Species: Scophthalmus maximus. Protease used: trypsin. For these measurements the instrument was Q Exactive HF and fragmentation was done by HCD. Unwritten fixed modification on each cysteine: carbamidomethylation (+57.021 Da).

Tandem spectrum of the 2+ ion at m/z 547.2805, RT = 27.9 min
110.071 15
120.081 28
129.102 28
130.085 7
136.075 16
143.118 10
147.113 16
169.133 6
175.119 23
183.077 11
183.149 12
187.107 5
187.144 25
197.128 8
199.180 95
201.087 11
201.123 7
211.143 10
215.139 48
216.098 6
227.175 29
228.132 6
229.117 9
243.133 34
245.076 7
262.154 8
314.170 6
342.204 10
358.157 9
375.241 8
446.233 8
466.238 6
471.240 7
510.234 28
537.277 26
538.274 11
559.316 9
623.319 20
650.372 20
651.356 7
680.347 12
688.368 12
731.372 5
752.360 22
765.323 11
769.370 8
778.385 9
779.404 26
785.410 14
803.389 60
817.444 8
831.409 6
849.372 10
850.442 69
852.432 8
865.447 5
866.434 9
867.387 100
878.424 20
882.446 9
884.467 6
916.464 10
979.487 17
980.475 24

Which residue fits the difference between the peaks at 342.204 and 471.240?
The distance between the peaks is 129.036, which fits the residue mass of glutamate (E), 129.043.

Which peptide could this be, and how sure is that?
LLDELTM[Oxidation]SR
Confidence: 0.99

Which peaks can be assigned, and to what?
175.119: y1, 199.180: a2, 227.175: b2, 262.154: y2, 342.204: b3, 446.233: y4-CH4SO, 471.240: b4, 510.234: y4, 538.274: precursor-H2O 2+, 559.316: y5-CH4SO, 623.319: y5, 752.360: y6, 803.389: y7-CH4SO, 849.372: y7-H2O, 867.387: y7, 980.475: y8

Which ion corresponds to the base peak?
Identity of m/z 867.387: y7 - the last 7 residues (DELTMSR), charge 1+.

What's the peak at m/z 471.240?
m/z: 471.240 | Ion: b4 | Description: the first 4 residues (LLDE), charge 1+

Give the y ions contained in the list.
y1, y2, y4, y5, y6, y7 and y8.